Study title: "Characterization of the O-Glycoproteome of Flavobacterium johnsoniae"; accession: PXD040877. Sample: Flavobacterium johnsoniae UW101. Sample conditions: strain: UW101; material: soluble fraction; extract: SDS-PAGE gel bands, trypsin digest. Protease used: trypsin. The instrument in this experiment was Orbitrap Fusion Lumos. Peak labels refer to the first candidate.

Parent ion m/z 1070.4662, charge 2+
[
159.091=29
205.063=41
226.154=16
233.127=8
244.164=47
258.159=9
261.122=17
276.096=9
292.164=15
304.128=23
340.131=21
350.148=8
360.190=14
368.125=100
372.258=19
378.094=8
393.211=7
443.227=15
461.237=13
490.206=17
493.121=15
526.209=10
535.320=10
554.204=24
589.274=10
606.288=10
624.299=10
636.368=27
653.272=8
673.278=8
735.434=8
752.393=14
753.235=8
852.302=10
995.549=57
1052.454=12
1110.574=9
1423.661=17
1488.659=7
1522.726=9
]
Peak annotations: {"244.164": "y2 +PK", "372.258": "y3 +K", "535.320": "y4 +Y", "636.368": "y5 +T", "735.434": "y6 +V", "995.549": "y8 +PY", "1110.574": "y9 +D", "205.063": "b2 +M[Oxidation]G", "368.125": "b3 +Y", "554.204": "b4 +W", "653.272": "b5 +V", "226.154": "y2-H2O", "1423.661": "y12-CH4SO", "1522.726": "y13-CH4SO", "304.128": "b3-CH4SO", "490.206": "b4-CH4SO", "589.274": "b5-CH4SO", "340.131": "a3", "526.209": "a4", "233.127": "internal PY-CO", "261.122": "internal PY", "292.164": "internal YK", "350.148": "internal YW", "360.190": "internal PYV", "378.094": "internal DM[Oxidation]D", "393.211": "internal TYK", "461.237": "internal PYVT", "493.121": "internal DM[Oxidation]DD", "624.299": "internal PYVTY", "752.393": "internal PYVTYK", "159.091": "imm W"}
Putative peptide: M[Oxidation]GYWVDM[Oxidation]DDPYVTYKPK, 99%
Elemental formula: C98H138N20O30S2 | Monoisotopic mass: 2138.9329 Da | Share of listed intensity explained: 88% | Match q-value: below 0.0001 | Protein match: Isoleucine--tRNA ligase (ileS, A5FM29) | Organism: Flavobacterium johnsoniae | Neutral mass: 2138.918 Da | Order not fixed by the main ion series: M1-G2, D6-D8, P10-Y11, P16-K17